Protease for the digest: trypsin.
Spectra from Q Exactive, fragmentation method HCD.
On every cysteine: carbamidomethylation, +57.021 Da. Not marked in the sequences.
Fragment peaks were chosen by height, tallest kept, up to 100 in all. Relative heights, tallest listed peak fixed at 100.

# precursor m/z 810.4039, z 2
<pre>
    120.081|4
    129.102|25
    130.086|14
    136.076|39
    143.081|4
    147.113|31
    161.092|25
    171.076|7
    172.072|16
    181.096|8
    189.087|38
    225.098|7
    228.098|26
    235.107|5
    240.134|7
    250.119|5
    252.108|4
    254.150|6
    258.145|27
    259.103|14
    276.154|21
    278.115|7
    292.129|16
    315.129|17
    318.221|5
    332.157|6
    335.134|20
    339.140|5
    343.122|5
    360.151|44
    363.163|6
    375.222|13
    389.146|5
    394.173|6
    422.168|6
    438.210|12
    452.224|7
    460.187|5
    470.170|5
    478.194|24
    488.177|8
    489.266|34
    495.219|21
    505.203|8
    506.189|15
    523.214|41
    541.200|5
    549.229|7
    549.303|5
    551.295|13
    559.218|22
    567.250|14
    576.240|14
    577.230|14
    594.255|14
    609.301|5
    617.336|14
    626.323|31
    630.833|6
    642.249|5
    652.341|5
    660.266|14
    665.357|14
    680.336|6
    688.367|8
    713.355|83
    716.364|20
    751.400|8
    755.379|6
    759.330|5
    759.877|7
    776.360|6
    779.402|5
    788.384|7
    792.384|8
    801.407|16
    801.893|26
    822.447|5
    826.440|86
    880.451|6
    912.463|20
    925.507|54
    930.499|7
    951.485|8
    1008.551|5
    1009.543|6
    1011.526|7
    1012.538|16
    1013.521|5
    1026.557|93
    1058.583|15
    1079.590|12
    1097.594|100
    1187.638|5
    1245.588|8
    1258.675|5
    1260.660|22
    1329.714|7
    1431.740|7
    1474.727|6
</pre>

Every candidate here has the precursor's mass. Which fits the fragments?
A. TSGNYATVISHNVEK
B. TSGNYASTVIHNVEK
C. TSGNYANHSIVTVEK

Which one? A, TSGNYATVISHNVEK.

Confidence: 99%
What each peak is: 1097.594 -> y10, 1026.557 -> y9, 826.440 -> y7, 713.355 -> y6, 925.507 -> y8, 360.151 -> b4, 523.214 -> b5, 136.076 -> imm(Y), 189.087 -> b2, 489.266 -> y4, 626.323 -> y5, 147.113 -> y1, 258.145 -> y2-18, 228.098 -> b3-18, 801.893 -> p-17^2, 129.102 -> y1-18, 161.092 -> a2, 1260.660 -> y11, 495.219 -> a5, 276.154 -> y2, 335.134 -> int(GNY), 716.364 -> y13^2, 801.407 -> p-18^2, 172.072 -> int(GN), 506.189 -> b5-17, 259.103 -> int(SGN), 576.240 -> b6-18, 130.086 -> y1-17, 594.255 -> b6, 577.230 -> b6-17, 375.222 -> y3, 1079.590 -> y10-18, 438.210 -> int(SHNV), 505.203 -> b5-18, 1245.588 -> b12, 225.098 -> int(SH), 171.076 -> b2-18, 759.877 -> y14^2, 278.115 -> int(NY), 452.224 -> int(ISHN), 332.157 -> a4, 422.168 -> int(SGNY), 630.833 -> y11^2, 776.360 -> b8-18, 250.119 -> int(NY-28), 339.140 -> int(SHN), 549.303 -> y10^2, 1008.551 -> y9-18, 343.122 -> b4-17, 609.301 -> y5-17, 235.107 -> int(YA), 252.108 -> int(HN)